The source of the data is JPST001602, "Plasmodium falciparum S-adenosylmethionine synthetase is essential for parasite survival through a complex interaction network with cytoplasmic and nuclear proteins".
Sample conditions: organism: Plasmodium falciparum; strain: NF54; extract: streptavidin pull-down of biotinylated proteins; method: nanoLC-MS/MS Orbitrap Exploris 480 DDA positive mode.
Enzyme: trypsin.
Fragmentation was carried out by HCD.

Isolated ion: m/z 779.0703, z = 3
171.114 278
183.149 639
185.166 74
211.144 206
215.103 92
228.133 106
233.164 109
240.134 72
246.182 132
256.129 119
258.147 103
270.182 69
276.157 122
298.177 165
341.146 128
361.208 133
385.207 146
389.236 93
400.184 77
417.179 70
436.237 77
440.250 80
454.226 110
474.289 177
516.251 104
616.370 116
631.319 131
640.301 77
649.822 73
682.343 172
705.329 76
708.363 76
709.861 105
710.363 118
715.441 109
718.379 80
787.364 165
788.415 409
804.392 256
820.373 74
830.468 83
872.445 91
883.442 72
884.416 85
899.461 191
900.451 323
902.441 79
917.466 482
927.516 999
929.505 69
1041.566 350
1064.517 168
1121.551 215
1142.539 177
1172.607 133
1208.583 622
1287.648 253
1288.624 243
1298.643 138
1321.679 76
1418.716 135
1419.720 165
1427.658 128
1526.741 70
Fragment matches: y2-H2O = 258.147, y2 = 276.157, internal-PIS = 298.177, y3 = 389.236, internal-GDNL = 400.184, y5 = 616.370, b6-NH3 = 640.301, b13²⁺ = 709.861, b13²⁺ iso1 = 710.363, b7-NH3 = 787.364, y7 = 788.415, b7 = 804.392, b8-H2O = 899.461, b8-NH3 = 900.451, b8 = 917.466, y9 = 1064.517, y10 = 1121.551, y11 = 1208.583, y12 = 1321.679, b13 = 1418.716, b13 iso1 = 1419.720
Putative peptide: QADKVDFIPISGFEGDNLIEK
Posterior probability: 99%
Molecular formula: C105H163N25O35 | Mass error: +6.3 ppm | Bond coverage: 11 of 20